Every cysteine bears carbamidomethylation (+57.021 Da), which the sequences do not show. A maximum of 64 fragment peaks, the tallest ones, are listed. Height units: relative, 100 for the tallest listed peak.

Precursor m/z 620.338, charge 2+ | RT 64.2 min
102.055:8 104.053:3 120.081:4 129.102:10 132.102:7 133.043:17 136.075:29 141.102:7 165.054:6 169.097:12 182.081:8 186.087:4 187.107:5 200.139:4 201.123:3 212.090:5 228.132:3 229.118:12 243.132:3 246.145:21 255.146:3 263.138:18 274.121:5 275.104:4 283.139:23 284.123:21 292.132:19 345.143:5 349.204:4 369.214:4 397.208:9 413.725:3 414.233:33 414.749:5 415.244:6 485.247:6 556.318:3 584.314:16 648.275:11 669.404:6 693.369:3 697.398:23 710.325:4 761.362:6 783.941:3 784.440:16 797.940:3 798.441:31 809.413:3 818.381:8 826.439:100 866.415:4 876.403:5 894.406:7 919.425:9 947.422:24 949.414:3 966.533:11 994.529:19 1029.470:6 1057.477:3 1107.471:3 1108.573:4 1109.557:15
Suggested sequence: RAAGEVLEPANL
Confidence: confident
Alternatives: none close
Cleavages seen: 6 of 11
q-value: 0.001
Protein match: V-type proton ATPase subunit D (ATP6V1D, Q9Y5K8)
Location: 224-235
Protein's organism: Homo sapiens
Fragment assignments:
y1	132.102
y2	246.145
y4	414.233
b5	485.247
b6	584.314
b7	697.398
b7^2+	349.204
b8	826.439
b8^2+	413.725
b10	994.529
b11	1108.573
y2-H2O	228.132
y2-NH3	229.118
y4-NH3	397.208
b8-NH3	809.413
a6	556.318
a7	669.404
a8	798.441
a10	966.533
int. PAN	283.139
immonium E	102.055

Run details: The analysed material came from Homo sapiens. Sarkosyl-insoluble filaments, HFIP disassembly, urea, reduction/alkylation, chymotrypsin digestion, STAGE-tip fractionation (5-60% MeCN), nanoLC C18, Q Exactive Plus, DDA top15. Sample conditions: material: prefrontal cortex, sarkosyl-insoluble filament extract; clinical group: FTLD-TDP type C; extract: sarkosyl-insoluble, chymotrypsin digest; fraction: 1. Protease for the digest: chymotrypsin. MS/MS on Q Exactive Plus, fragmentation by HCD.